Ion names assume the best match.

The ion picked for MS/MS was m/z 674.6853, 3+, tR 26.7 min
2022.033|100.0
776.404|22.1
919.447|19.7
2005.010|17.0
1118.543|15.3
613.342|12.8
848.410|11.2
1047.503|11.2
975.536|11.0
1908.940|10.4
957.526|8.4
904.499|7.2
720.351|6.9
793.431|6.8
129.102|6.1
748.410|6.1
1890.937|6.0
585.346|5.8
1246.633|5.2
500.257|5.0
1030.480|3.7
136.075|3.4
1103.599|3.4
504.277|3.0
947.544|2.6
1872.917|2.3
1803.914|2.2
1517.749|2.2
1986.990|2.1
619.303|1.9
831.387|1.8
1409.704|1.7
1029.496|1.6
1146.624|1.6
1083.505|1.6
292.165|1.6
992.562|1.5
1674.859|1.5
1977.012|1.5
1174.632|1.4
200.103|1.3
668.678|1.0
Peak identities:
  504.277 y4
  619.303 y5 +D
  720.351 y6 +T
  848.410 y7 +Q
  919.447 y8 +A
  1047.503 y9 +Q
  1118.543 y10 +A
  1246.633 y11 +K
  1409.704 y12 +Y
  500.257 b4
  613.342 b5 +I
  776.404 b6 +Y
  904.499 b7 +K
  975.536 b8 +A
  1103.599 b9 +Q
  1174.632 b10 +A
  1674.859 b14
  1803.914 b15 +E
  1890.937 b16 +S
  831.387 y7-NH3
  1029.496 y9-H2O
  1030.480 y9-NH3
  957.526 b8-H2O
  1872.917 b16-H2O
  585.346 a5
  748.410 a6
  947.544 a8
  668.678 precursor-H2O+++
  2022.033 precursor
  200.103 internal AQ
  292.165 internal YK
  136.075 imm(Y)
Match: RNTQIYKAQAQTDRESL
Probability correct: 99%
Close rivals: none in contention
Elemental formula: C84H140N28O30
Theoretical neutral mass: 2021.0290 Da
Error: +2.5 ppm
Matched intensity: 85%
Cleavages seen: 13 of 16
Neutral mass: 2021.034 Da
Order not shown by the fragments: R1-Q4

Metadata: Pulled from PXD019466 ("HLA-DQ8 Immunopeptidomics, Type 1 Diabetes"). Biological source: Homo sapiens. Experimental condition: material: B lymphoblastoid cells (EBV-transformed), HLA-DQ8 immunopurified peptides; extract: anti-HLA-DQ immunoaffinity, acid elution. Protease digestion: not performed. The instrument used was Orbitrap Fusion.